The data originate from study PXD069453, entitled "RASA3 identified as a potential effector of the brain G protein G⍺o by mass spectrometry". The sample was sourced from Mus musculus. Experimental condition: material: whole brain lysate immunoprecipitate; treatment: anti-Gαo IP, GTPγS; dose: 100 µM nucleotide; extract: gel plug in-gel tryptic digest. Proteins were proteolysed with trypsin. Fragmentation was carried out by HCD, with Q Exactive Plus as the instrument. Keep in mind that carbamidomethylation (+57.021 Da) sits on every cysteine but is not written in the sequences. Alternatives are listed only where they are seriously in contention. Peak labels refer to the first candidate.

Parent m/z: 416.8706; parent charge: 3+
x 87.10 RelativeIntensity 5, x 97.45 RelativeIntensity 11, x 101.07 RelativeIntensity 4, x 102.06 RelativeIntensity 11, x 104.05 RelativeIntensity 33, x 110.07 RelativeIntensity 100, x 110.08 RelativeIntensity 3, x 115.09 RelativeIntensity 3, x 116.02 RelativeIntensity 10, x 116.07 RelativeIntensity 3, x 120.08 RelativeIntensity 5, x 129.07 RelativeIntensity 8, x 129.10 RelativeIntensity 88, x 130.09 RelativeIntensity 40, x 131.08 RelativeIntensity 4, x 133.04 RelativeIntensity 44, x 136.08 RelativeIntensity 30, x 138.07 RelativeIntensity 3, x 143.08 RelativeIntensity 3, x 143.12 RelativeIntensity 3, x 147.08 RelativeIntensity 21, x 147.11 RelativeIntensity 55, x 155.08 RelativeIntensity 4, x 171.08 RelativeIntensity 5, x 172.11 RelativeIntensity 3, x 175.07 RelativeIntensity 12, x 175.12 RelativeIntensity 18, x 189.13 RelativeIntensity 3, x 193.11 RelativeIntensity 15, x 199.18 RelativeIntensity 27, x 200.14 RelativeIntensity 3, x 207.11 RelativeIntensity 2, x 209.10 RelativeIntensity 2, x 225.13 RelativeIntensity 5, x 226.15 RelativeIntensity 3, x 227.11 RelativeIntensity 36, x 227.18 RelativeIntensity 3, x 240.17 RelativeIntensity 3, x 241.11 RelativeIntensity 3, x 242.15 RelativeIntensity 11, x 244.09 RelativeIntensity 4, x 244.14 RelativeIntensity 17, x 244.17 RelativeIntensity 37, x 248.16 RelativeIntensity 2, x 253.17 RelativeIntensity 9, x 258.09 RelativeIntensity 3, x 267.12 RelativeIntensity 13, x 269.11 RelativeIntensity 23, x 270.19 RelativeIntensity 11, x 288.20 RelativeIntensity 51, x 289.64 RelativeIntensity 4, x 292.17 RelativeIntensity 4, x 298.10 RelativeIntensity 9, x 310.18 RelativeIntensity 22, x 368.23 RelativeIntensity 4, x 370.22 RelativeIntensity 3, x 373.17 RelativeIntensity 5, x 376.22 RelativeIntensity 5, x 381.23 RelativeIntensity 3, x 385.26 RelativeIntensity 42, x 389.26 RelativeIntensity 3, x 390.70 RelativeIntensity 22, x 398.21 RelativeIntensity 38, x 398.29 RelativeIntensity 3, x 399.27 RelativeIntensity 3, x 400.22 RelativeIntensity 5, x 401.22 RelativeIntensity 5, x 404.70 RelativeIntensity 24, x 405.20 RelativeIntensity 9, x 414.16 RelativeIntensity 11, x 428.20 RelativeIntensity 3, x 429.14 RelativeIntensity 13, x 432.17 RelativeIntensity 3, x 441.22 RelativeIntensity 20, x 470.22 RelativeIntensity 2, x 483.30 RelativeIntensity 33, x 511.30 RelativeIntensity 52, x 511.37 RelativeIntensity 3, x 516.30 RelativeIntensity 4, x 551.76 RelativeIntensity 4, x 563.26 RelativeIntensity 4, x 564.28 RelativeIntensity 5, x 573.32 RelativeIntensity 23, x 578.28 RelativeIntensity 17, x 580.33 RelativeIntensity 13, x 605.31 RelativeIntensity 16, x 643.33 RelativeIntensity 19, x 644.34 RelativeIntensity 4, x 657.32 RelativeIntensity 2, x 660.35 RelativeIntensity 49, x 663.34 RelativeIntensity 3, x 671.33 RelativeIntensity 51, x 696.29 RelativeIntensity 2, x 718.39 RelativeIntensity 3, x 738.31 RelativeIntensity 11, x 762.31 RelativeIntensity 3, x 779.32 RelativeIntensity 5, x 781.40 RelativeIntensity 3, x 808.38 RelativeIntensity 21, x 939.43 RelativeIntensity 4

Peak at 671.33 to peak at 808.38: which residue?
Spacing 137.05 -> histidine (H), residue mass 137.06.

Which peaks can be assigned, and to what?
y(1) at 147.11, y(2) at 310.18, y(3) at 441.22, y(4) at 578.28, y(4)^2 at 289.64, y(5) at 738.31, b(2) at 244.14, b(4) at 398.21, b(5) at 511.30, b(6) at 671.33, b(7) at 808.38, b(7)^2 at 404.70, b(8) at 939.43, b(8)^2 at 470.22, b(9)^2 at 551.76, y(1)-18 at 129.10, y(1)-17 at 130.09, y(2)-18 at 292.17, y(2)-17^2 at 147.08, b(2)-17 at 227.11, a(4) at 370.22, a(5) at 483.30, a(6) at 643.33, internal-PG at 155.08, internal-HM-28 at 241.11, internal-HM at 269.11, internal-CH at 298.10, internal-PGLC at 428.20, internal-HMY at 432.17, internal-PGLCHM at 696.29, immonium M at 104.05, immonium H at 110.07, immonium C(cam) at 133.04, immonium Y at 136.08

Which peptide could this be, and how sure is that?
1. SRPGLCHMYK, firm

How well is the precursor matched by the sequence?
With a calculated m/z of 416.8707, the error comes to -0.3 ppm.

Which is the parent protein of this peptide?
Isoform 4 of Myelin basic protein (Mbp, P04370-4), residues 74 to 83.

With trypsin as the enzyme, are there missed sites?
None present.